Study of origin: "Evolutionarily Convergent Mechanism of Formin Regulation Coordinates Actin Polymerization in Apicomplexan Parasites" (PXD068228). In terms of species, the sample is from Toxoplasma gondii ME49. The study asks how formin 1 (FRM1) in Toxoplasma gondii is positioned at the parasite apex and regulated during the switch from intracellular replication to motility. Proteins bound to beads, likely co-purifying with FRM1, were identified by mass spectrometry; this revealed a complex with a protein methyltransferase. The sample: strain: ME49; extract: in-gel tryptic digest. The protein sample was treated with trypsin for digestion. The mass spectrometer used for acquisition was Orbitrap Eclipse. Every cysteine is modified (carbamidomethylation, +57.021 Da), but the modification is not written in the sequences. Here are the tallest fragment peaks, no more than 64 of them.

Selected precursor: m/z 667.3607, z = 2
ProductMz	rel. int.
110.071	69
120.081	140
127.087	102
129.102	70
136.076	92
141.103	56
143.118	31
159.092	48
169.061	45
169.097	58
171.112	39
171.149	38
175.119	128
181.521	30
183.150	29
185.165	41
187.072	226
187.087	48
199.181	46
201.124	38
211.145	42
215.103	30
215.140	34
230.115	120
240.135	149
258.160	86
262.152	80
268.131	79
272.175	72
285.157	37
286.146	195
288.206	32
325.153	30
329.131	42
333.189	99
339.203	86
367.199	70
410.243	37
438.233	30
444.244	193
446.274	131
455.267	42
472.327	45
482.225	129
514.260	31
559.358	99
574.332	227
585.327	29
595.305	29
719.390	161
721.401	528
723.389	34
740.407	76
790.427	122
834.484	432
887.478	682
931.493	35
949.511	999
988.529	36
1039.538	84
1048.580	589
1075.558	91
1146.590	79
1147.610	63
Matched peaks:
175.119  y1
262.152  y2
333.189  y3
446.274  y4
574.332  y5
721.401  y6
834.484  y7
949.511  y8
1048.580  y9
187.072  b2
931.493  y8-H2O
169.061  b2-H2O
268.131  b3-H2O
367.199  b4-H2O
482.225  b5-H2O
595.305  b6-H2O
215.103  VD internal
120.081  immonium F
Proposed peptide: EGVVDLFQLASR (confident)
Modifications: none | Calculated mass: 1332.7038 Da | Precursor mass error: +2.3 ppm | Explained intensity: 52% | Backbone bonds with an ion: 10 of 11 | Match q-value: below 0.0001 | From protein: Uncharacterized protein (TGME49_225020, S8G5Q1) | Protein positions: 268-279 | Taxon: Toxoplasma gondii | Observed mass: 1332.707 Da
Probably co-isolated: VWIGLNGLASTPACSAIIR [z=3] - y2 288.206, y4 472.327, y5 559.358, y6 719.390, b7 740.407, y7 790.427, y8 887.478, y9 988.529, y10 1075.558, y11 1146.590